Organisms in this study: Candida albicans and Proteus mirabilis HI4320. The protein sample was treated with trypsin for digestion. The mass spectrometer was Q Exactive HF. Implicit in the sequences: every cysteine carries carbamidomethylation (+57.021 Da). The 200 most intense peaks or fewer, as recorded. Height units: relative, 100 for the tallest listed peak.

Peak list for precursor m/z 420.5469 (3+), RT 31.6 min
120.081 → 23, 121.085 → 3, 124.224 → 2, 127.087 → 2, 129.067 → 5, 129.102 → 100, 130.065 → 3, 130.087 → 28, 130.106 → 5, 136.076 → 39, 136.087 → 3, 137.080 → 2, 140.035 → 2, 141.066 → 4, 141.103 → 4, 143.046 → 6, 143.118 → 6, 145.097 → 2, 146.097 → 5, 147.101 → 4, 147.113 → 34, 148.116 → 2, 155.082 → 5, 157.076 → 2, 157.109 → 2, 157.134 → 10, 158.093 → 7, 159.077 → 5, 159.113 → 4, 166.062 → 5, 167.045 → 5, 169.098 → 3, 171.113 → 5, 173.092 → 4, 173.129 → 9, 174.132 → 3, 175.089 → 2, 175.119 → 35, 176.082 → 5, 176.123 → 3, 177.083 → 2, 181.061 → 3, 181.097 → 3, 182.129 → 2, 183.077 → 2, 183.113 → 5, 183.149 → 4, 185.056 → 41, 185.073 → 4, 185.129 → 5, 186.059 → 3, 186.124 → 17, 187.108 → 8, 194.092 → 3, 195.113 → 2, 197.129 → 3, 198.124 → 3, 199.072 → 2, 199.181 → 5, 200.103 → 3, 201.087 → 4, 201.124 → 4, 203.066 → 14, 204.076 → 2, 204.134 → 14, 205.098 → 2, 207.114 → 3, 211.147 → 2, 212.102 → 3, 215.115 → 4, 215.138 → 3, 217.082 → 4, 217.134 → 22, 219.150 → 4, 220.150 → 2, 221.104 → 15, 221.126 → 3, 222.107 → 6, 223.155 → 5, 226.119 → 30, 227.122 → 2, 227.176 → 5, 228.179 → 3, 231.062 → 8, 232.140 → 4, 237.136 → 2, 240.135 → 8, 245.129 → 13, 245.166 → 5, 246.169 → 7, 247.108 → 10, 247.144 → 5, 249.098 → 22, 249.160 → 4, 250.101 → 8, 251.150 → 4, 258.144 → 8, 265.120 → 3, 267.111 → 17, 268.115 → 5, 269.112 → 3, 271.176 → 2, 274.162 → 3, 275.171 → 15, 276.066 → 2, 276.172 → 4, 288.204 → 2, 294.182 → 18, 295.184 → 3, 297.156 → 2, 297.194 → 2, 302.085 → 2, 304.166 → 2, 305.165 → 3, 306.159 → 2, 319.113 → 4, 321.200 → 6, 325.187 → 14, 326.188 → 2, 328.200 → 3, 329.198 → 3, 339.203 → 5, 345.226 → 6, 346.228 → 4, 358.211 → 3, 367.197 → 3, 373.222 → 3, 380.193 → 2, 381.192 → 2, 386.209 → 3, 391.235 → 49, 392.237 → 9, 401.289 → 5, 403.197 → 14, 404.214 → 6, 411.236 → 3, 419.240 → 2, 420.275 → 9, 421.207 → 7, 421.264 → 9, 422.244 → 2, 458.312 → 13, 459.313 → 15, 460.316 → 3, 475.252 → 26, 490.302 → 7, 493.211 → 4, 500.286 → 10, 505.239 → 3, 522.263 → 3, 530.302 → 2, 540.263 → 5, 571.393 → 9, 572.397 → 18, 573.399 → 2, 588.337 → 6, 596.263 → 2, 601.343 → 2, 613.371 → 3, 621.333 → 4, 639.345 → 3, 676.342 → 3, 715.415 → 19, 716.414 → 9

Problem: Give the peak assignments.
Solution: y1 147.113; y2 294.182; y3 391.235; y4 490.302; y6 715.415; y6²⁺ 358.211; b2 231.062; y1-H2O 129.102; y1-NH3 130.087; y2-H2O 276.172; y3-H2O 373.222; a2 203.066; imm. F 120.081; imm. F 13C 121.085; y1-H2O 13C 130.106; y1 13C 148.116; y2 13C 295.184; y3 13C 392.237; y6 13C 716.414

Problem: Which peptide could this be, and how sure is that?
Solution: DDEGKPQVPFK
Confidence: 99%
Lower-ranked matches: nothing close

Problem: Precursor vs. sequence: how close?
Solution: With a calculated m/z of 420.5471, the error comes to -0.4 ppm.

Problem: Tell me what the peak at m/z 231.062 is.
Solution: The identity of the m/z 231.062 peak is b2: the first 2 residues (DD), charge 1+.